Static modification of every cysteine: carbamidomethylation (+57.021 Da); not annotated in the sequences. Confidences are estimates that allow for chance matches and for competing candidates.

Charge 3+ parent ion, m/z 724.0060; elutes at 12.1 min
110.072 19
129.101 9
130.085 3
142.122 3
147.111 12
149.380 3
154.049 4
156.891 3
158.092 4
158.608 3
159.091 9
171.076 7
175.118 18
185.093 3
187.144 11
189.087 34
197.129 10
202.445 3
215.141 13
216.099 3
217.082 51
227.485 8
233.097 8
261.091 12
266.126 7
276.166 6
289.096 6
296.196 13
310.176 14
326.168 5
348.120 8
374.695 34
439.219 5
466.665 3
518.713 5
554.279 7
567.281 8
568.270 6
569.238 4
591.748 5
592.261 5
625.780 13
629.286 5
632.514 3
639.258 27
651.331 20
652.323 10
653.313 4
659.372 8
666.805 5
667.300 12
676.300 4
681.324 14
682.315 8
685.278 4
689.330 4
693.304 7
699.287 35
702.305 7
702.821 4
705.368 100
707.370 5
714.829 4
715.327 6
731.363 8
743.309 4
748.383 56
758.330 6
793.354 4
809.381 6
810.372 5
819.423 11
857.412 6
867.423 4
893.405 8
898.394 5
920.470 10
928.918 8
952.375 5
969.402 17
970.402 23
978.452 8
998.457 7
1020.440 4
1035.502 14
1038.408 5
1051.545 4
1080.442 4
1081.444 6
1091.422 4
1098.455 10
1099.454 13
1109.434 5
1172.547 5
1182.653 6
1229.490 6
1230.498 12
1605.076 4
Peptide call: LTVASHEEMHN(+0.98)TAPPGQGHR
ID confidence: 0.99
PTMs: deamidation on N11; Formula: C90H140N30O31S; Error: -2.8 ppm; Backbone bonds with an ion: 12 of 19; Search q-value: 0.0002; Protein: Protein S100-A9 (S100A9, P28783); Protein's organism: Bos taurus; Measured neutral mass: 2168.996 Da; Residues whose order the peaks leave open: L1-T2, S5-E8, G16-H19
Fragment annotation: 110.072: imm(H) | 158.092: y1-NH3 | 175.118: y1 | 187.144: a2 | 197.129: b2-H2O | 215.141: b2 | 296.196: b3-H2O | 326.168: y6²⁺ | 374.695: y7²⁺ | 554.279: y5 | 568.270: b10²⁺ | 625.780: b11²⁺ | 651.331: y6 | 667.300: b12-H2O²⁺ | 676.300: b12²⁺ | 702.821: b13-H2O²⁺ | 731.363: y7-NH3 | 748.383: y7 | 819.423: y8 | 867.423: b8 | 893.405: y16²⁺ | 920.470: y9 | 928.918: y17²⁺ | 978.452: y18²⁺ | 998.457: b9 | 1020.440: y19-NH3²⁺ | 1035.502: y10 | 1172.547: y11

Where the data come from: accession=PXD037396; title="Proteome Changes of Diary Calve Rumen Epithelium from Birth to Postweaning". In terms of species, the sample is from Bos taurus. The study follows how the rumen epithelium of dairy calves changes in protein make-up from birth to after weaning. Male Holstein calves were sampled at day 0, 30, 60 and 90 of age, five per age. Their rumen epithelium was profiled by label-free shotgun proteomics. Conditions of this sample: strain: Holstein; material: rumen epithelium. Digest: trypsin. Instrument: Q Exactive HF; fragmentation: HCD.